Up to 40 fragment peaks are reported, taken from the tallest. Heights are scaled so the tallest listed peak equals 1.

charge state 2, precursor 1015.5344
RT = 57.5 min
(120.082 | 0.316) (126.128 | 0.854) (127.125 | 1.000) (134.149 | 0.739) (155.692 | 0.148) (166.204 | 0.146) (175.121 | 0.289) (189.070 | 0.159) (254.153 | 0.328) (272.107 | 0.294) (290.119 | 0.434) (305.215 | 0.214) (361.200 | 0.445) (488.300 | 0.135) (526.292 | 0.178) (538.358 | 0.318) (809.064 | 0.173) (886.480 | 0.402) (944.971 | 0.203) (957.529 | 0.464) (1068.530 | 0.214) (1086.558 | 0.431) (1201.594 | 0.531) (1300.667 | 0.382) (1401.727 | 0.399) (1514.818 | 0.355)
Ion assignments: y10 1201.594, y8 957.529, y2 361.200, b3 290.119, y9 1086.558, y7 886.480, y12 1401.727, y11 1300.667, y13 1514.818, b3-H2O 272.107, y1 175.121, internal PLSVE 526.292, b2 189.070
Possible peptides:
1. MGTLLLTVDEAPLSVEWR	confident
Molecular formula: C91H148N22O28S
Bonds covered: 11 of 17
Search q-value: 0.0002
Protein match: Geranylgeranyl transferase type-2 subunit alpha (Rabggta, Q9JHK4)
Taxon: Mus musculus
Observed mass: 2029.054 Da

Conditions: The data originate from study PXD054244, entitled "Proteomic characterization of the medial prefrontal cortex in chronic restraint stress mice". The biological source of the sample is Mus musculus. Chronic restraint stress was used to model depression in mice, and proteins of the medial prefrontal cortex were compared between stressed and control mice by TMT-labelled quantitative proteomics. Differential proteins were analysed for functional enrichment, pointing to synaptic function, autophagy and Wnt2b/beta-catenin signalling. Enzymatic digestion was performed using trypsin. Spectra from Orbitrap Fusion Lumos.